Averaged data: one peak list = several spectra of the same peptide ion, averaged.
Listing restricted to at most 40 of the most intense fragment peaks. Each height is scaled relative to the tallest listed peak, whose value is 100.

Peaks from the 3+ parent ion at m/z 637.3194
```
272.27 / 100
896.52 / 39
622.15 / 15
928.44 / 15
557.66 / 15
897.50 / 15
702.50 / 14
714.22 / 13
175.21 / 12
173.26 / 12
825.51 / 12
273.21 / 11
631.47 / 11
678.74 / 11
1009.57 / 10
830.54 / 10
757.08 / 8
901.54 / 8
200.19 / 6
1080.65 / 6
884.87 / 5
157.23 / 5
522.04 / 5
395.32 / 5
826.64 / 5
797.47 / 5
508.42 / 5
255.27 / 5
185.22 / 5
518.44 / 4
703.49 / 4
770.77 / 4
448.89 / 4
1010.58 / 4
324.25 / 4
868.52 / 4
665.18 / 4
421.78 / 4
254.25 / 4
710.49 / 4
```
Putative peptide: VSHALSDDALAQALMDPR
Chance of being right: 99%
Modified residues: none | Theoretical neutral mass: 1908.9364 Da | Matched intensity: 67% | Order not shown by the fragments: V1-H3, S6-D7, M15-D16
Matched peaks:
```
272.27 / 100 y2
896.52 / 39 b9
622.15 / 15 ?
928.44 / 15 ?
557.66 / 15 ?
897.50 / 15 b9 13C
702.50 / 14 y6
714.22 / 13 ?
175.21 / 12 y1
173.26 / 12 ?
825.51 / 12 b8
273.21 / 11 ?
631.47 / 11 y5
678.74 / 11 ?
1009.57 / 10 b10
830.54 / 10 y7
757.08 / 8 ?
901.54 / 8 y8
200.19 / 6 ?
1080.65 / 6 b11
884.87 / 5 ?
157.23 / 5 y1-H2O
522.04 / 5 ?
395.32 / 5 b4
826.64 / 5 b8 13C
797.47 / 5 a8
508.42 / 5 b5
255.27 / 5 ?
185.22 / 5 ?
518.44 / 4 y4
703.49 / 4 y6 13C
770.77 / 4 ?
448.89 / 4 b9^2+
1010.58 / 4 b10 13C
324.25 / 4 b3
868.52 / 4 ?
665.18 / 4 ?
421.78 / 4 ?
254.25 / 4 y2-H2O
710.49 / 4 b7
```

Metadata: Sample: Zea mays. Fragmentation: HCD. Fragment m/z values are accurate only to about 0.5.